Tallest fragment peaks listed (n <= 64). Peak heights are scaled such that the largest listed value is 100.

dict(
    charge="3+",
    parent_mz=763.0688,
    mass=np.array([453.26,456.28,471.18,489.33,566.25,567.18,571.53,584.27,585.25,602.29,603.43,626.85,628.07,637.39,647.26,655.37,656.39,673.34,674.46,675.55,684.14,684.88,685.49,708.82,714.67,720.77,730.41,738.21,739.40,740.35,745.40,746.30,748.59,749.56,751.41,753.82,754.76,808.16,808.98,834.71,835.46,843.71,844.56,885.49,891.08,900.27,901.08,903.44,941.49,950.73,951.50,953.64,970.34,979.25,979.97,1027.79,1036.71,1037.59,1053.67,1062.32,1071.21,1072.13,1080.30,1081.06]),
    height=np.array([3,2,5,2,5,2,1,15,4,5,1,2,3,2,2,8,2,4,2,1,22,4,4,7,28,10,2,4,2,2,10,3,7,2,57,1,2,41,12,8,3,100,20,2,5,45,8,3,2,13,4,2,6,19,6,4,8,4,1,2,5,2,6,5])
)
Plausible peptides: {"GASDGTIATFPTNTTTHLQIIK": "99%"}
Mods: none
Monoisotopic mass: 2286.1856 Da
Explained intensity: 64%
Bonds covered: 8 of 21
Measured neutral mass: 2286.185 Da
Assignments:
  471.18 b(6)-H2O
  584.27 b(7)-H2O
  585.25 b(7)-H2O M+1
  602.29 b(7)
  603.43 b(7) M+1
  655.37 b(8)-H2O
  656.39 b(8)-H2O M+1
  673.34 b(8)
  674.46 b(8) M+1
  684.14 y(12)^2+
  720.77 y(20)^3+
  751.41 y(6)
  808.16 y(14)^2+
  843.71 y(15)^2+
  900.27 y(16)^2+
  903.44 b(10)-H2O
  950.73 y(17)^2+
  979.25 y(18)^2+
  1080.30 y(20)^2+

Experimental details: Species in the dataset: Bathymodiolus thermophilus and Bathymodiolus azoricus. Recorded for this sample: material: gill tissue. Digestion enzyme: trypsin. Expect fragment mass errors of up to 0.5 m/z.